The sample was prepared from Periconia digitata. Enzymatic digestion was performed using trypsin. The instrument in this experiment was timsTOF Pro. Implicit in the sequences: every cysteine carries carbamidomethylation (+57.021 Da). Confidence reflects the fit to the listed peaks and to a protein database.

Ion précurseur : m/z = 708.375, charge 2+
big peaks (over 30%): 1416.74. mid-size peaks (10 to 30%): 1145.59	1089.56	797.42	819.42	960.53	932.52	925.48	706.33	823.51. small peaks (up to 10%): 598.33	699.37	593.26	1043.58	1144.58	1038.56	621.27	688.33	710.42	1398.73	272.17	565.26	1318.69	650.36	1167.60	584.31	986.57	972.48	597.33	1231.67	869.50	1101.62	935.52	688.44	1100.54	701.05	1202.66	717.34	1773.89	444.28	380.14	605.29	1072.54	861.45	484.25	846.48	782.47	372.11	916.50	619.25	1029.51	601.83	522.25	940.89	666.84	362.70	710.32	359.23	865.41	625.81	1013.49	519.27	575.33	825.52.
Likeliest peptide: PSSTGYLILPDPR
Estimated confidence: confident, 99%
PTMs: none; Theoretical neutral mass: 1414.7456 Da; Explained intensity: 27%; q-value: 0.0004; Organism: Periconia digitata; Precursor neutral mass: 1414.735 Da
Ion assignments: b8 (819.42) | b9 (932.52) | b7 (706.33) | y7 (823.51) | parent-H2O++ (699.37) | b6 (593.26) | y9 (1043.58) | b11 (1144.58) | b7-H2O (688.33) | y6 (710.42) | a6 (565.26) | y12 (1318.69) | y8 (986.57) | y5 (597.33) | y11 (1231.67) | y4 (484.25)